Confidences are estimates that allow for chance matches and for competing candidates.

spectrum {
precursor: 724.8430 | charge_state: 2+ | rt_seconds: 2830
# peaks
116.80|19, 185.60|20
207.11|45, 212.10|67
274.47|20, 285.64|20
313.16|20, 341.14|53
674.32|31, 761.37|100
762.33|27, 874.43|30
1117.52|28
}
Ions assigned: y6 at 674.32; y7 +S at 761.37; y8 +L at 874.43; y10 +NE at 1117.52; a2 at 207.11; internal PN at 212.10; internal PNE at 341.14
Assignment: SFPNELSGGEQQR
Confidence: strong, 90%
PTMs: none; Elemental formula: C60H93N19O23; Precursor mass error: +1.6 ppm; Share of listed intensity explained: 74%; Backbone bonds with an ion: 4 of 12; Source protein: Cell division ATP-binding protein FtsE (ftsE, Q8DQH4); Organism: Streptococcus pneumoniae; Neutral mass: 1447.671 Da

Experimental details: The sample material stems from Streptococcus pneumoniae TIGR4. Experimental condition: strain: TIGR4; material: purified 70S ribosome; extract: in-gel trypsin digest, three gel slices. The proteins had been digested by trypsin. Recorded on Q Exactive HF.